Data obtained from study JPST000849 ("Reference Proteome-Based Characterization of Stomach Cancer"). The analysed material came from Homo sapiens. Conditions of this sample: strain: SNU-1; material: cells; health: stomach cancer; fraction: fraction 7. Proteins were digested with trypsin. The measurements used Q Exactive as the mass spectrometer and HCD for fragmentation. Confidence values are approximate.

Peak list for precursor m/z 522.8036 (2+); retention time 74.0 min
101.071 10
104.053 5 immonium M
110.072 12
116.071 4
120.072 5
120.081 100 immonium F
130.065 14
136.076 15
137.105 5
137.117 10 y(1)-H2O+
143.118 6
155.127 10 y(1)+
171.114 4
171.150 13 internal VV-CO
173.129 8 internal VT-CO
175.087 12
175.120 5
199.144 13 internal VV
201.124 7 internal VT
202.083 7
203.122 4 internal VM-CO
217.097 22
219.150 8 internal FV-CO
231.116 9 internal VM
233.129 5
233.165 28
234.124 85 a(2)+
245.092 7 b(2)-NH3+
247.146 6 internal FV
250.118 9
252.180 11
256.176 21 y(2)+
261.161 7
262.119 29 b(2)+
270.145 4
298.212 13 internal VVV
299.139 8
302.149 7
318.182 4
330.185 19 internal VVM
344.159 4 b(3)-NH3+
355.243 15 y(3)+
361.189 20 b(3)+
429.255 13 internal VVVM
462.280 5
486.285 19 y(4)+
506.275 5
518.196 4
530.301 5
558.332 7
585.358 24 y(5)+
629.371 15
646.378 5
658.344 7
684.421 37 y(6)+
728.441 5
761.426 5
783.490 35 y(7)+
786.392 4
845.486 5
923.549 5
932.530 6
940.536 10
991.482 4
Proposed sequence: NFVVVMVTK(+8.01)
Confidence in the match: very strong
Mods: a heavy SILAC label on K9 | Calculated monoisotopic mass: 1043.5929 Da | Precursor error: -0.2 ppm | Share of listed intensity explained: 64% | Precursor neutral mass: 1043.593 Da | Order not fixed by the main ion series: N1-F2